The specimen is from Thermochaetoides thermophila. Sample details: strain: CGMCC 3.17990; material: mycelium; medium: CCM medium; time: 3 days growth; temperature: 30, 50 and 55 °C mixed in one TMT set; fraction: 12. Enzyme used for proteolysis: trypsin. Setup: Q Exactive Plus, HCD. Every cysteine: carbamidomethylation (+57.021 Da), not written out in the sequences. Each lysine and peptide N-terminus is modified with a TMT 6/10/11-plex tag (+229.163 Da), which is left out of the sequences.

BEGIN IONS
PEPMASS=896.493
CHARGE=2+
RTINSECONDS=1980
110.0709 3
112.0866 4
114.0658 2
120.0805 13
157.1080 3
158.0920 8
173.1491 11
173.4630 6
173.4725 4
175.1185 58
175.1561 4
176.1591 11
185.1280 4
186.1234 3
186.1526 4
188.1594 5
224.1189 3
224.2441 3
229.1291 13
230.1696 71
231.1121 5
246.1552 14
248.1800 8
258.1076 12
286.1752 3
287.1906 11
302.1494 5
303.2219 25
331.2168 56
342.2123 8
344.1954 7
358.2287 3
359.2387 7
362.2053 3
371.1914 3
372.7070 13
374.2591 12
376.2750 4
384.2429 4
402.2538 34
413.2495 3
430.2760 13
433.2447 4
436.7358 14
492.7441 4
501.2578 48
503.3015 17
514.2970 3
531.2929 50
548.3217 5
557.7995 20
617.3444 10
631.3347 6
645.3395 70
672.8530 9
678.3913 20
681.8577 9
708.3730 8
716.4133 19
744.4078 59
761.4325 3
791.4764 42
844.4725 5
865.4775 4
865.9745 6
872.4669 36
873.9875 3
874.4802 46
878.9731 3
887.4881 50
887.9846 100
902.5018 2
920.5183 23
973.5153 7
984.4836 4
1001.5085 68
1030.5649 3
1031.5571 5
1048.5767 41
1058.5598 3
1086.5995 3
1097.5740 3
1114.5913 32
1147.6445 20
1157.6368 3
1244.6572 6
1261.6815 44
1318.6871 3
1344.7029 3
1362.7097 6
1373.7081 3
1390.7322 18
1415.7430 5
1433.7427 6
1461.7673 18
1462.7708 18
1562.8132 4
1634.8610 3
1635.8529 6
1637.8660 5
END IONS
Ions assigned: 175.12: y1 +R, 246.16: y2 +A, 359.24: y3 +I, 430.28: y4 +A, 678.39: y6 +FT, 791.48: y7 +L, 920.52: y8 +E, 1048.58: y9 +Q, 1147.64: y10 +V, 1390.73: y12 +EN, 1461.77: y13 +A, 331.22: b1 +T, 402.25: b2 +A, 531.29: b3 +E, 645.34: b4 +N, 744.41: b5 +V, 872.47: b6 +Q, 1001.51: b7 +E, 1114.59: b8 +L, 1362.71: b10 +FT, 1433.74: b11 +A, 157.11: y1-H2O, 158.09: y1-NH3, 229.13: y2-NH3, 342.21: y3-NH3, 413.25: y4-NH3, 514.30: y5-NH3, 902.50: y8-H2O, 1030.56: y9-H2O, 1031.56: y9-NH3, 1373.71: y12-NH3, 384.24: b2-H2O, 984.48: b7-NH3, 1097.57: b8-NH3, 1344.70: b10-H2O, 1415.74: b11-H2O, 303.22: a1, 374.26: a2, 503.30: a3, 617.34: a4, 716.41: a5, 844.47: a6, 973.52: a7, 1086.60: a8, 887.49: p-H2O^2+, 887.98: p-NH3^2+, 185.13: internal AI, 258.11: internal QE, 286.18: internal TAI, 344.20: internal LFT-H2O, 362.21: internal LFT, 371.19: internal QEL, 433.24: internal LFTA, 112.09: R-NH3 immonium, 120.08: F immonium, 230.17: intact tag, 1462.77: y13 M+1
Plausible peptides:
* TAENVQELFTAIAR [secure]
PTMs: only the fixed ones
Chemical formula: C76[13C]4H131N20[15N]O25
Monoisotopic mass: 1790.9730 Da
Cleavages seen: 12 of 13
Species: Chaetomium thermophilum
Observed mass: 1790.971 Da